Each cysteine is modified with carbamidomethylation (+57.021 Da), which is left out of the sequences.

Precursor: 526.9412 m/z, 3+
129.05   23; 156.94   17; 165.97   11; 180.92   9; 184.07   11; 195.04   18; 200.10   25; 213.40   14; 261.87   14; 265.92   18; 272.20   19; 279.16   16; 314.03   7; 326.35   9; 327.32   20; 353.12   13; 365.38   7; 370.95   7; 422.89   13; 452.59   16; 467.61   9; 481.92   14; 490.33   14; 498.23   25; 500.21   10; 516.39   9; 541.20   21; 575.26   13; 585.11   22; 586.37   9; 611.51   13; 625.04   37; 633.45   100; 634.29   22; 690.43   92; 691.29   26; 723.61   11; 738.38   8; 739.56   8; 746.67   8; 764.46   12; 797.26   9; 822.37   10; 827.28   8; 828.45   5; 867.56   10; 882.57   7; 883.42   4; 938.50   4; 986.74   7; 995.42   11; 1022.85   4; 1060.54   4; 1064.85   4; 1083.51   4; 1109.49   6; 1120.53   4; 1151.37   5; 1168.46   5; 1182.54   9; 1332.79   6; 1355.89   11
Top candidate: AQNPSAQTQPQRPR, 99%
Molecular formula: C64H107N25O22
Share of listed intensity explained: 42%
Cleavages seen: 8 of 13
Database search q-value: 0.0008
Protein match: Disintegrin and metalloproteinase domain-containing protein 10 (adam10a, A0A1D5NT24)
Precursor neutral mass: 1577.802 Da
Interpreted peaks: [(200.10, "b2"), (272.20, "y2"), (314.03, "b3"), (327.32, "y5++"), (422.89, "y11+++"), (498.23, "b5"), (541.20, "y9++ or a6"), (585.11, "y10++"), (633.45, "y11++"), (690.43, "y12++"), (764.46, "y6-NH3"), (882.57, "y7"), (883.42, "y7 iso1"), (1151.37, "b11"), (1168.46, "y10")]

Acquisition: The sample material stems from Danio rerio. Protein cleavage by trypsin. Recorded with HCD fragmentation (instrument: LTQ Orbitrap). Low-resolution MS/MS; allow 0.5 m/z on fragment masses.